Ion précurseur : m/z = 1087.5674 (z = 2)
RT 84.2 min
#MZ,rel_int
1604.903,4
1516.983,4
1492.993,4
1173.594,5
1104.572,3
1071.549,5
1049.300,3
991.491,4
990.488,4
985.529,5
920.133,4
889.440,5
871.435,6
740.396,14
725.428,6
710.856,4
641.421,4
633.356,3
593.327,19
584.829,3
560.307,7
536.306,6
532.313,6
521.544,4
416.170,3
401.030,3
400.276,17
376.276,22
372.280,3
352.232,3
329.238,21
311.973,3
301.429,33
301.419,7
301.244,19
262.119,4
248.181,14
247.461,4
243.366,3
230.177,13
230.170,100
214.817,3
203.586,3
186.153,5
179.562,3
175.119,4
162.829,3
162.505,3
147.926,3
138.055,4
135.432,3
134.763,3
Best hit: [TMT6plex]-VAC[Carbamidomethyl]TNNTLSLMFGC[Carbamidomethyl]K[TMT6plex]
Certainty: very strong, 99%
Other possibilities: none found
Modifications: a TMT 6/10/11-plex tag on the N-terminus, carbamidomethylation on C3, carbamidomethylation on C14 and a TMT 6/10/11-plex tag on K15
Molecular formula: C87[13C]8H158N22[15N]2O27S3
Mass error: +4.7 ppm
Intensity explained: 59%
Bonds covered: 11 of 14
From protein: Isoform 2 of Disks large homolog 2 (Dlg2, Q91XM9-2)
Residues: 7-21
Protein's organism: Mus musculus
Order not fixed by the main ion series: T4-N6, S9-L10
Annotated peaks:
230.170,whole tag
376.276,y1+
329.238,b1+
593.327,y3+
301.244,a1+
400.276,b2+
740.396,y4+
560.307,b3+
536.306,y2+
871.435,y5+
532.313,a3+
889.440,b6+
1071.549,y7+
991.491,b7+ M+1
990.488,b7+
372.280,a2+

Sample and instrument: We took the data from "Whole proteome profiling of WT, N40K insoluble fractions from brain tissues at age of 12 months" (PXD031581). The origin of the sample is Mus musculus. The sample: run type: fraction series; material: hippocampus; time: 12 months of age; extract: RIPA-insoluble fraction (8 M urea, 2% SDS); tmt mix: wild type and N40K transgenic; fraction: 36. Digestion of the proteins employed trypsin. The peptide ions were fragmented by HCD; the mass spectrometer was Q Exactive HF.